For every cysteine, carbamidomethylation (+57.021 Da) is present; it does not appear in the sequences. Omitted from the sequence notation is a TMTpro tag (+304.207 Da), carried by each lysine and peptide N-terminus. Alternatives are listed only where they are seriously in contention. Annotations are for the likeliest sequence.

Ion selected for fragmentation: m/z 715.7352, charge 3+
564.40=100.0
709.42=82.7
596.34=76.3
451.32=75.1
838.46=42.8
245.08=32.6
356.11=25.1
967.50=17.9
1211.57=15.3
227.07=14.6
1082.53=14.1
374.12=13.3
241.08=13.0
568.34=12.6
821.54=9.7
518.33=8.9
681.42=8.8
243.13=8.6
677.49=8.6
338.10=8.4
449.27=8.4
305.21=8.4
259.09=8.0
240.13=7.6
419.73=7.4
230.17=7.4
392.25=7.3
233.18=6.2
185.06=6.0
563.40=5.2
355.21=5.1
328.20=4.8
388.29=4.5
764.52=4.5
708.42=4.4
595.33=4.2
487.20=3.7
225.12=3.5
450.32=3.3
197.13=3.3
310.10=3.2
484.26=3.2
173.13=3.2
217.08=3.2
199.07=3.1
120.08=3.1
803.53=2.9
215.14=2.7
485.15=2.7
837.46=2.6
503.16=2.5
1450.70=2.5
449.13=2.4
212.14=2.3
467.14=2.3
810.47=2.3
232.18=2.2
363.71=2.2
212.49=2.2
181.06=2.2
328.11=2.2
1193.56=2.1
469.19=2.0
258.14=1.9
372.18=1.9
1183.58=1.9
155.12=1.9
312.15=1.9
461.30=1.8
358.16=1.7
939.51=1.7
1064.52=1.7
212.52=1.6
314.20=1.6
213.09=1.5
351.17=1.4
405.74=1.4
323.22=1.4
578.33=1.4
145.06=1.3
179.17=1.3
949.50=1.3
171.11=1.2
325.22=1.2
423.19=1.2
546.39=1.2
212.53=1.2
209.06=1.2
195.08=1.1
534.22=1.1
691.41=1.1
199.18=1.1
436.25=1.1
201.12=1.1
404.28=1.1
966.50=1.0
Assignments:
451.32,y_1 +K
564.40,y_2 +L
677.49,y_3 +I
764.52,y_4 +S
821.54,y_5 +G
392.25,b_1 +S
449.27,b_2 +G
596.34,b_3 +F
709.42,b_4 +I
838.46,b_5 +E
967.50,b_6 +E
1082.53,b_7 +D
1211.57,b_8 +E
546.39,y_2-H2O
803.53,y_5-H2O
578.33,b_3-H2O
691.41,b_4-H2O
949.50,b_6-H2O
1064.52,b_7-H2O
1193.56,b_8-H2O
1450.70,b_11-H2O
568.34,a_3
681.42,a_4
810.47,a_5
939.51,a_6
1183.58,a_8
145.06,int. GS
171.11,int. LG
173.13,int. SI-CO
201.12,int. SI
215.14,int. IE-CO
217.08,int. ED-CO
225.12,int. IE-H2O
227.07,int. ED-H2O
240.13,int. LGS-H2O
241.08,int. EE-H2O
243.13,int. IE
245.08,int. ED
258.14,int. LGS
259.09,int. EE
356.11,int. EED-H2O
358.16,int. DEL
372.18,int. IEE
374.12,int. EED
487.20,int. IEED
503.16,int. EEDE
120.08,immonium F
305.21,intact tag
Shortlist:
* SGFIEEDELGSILK [confident, 99%]
Mods: only the fixed ones; Chemical formula: C84[13C]14H159N17[15N]4O31; Precursor mass error: -1.1 ppm; Intensity explained: 83%; Bonds covered: 13 of 13; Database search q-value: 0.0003; Source protein: Parvalbumin alpha (Pvalb, P02625); Protein's organism: Rattus norvegicus; Observed mass: 2144.184 Da; Stretches of unproven order: none

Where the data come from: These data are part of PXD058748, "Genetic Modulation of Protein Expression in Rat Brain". In terms of species, the sample is from Rattus norvegicus. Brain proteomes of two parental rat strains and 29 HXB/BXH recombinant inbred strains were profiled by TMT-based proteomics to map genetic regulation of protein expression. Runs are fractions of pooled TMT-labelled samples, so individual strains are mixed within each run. Digestion of the proteins employed trypsin. Acquisition: HCD on Orbitrap Fusion.